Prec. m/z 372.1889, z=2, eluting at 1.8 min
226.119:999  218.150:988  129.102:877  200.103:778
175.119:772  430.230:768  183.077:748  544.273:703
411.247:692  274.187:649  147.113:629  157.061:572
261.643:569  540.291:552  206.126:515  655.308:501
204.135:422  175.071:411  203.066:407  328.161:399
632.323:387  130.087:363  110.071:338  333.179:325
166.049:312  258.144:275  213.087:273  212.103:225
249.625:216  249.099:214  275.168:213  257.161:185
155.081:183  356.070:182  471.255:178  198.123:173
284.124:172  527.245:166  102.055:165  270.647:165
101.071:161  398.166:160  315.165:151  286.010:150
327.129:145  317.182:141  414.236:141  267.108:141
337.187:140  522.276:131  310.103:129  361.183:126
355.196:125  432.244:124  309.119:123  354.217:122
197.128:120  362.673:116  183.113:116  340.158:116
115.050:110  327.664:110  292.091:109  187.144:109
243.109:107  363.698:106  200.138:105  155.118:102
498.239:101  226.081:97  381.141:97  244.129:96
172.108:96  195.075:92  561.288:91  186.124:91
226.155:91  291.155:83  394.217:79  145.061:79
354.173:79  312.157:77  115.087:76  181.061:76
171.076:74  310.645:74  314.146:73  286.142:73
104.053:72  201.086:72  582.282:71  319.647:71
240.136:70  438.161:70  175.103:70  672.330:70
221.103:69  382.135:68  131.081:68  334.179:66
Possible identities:
#1 AQNPDAK: confident
Modifications: none
Formula: C30H50N10O12
Intensity explained: 34%
Bond coverage: 6 of 6
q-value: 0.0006
Neutral mass: 742.363 Da
Fragment ions:
m/z 101.071: imm(Q)
m/z 129.102: y1-H2O+
m/z 130.087: y1-NH3+
m/z 147.113: y1+
m/z 172.108: a2+
m/z 183.077: b2-NH3+
m/z 200.103: b2+
m/z 200.138: y2-H2O+
m/z 218.150: y2+
m/z 284.124: internal-PDA
m/z 314.146: b3+
m/z 315.165: y3-H2O+
m/z 327.129: internal-NPD
m/z 327.664: y6-H2O++
m/z 333.179: y3+
m/z 398.166: internal-NPDA
m/z 430.230: y4+
m/z 527.245: y5-NH3+
m/z 544.273: y5+
m/z 655.308: y6-NH3+
m/z 672.330: y6+

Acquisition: The study's record names Homo sapiens and Mus musculus. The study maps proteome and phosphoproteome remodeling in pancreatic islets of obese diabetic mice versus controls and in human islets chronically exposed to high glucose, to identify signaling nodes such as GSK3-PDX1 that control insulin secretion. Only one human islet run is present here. Recorded for this sample: material: pancreatic islets. Proteins were cut into peptides with trypsin. Fragment spectra were generated by HCD and measured on Q Exactive.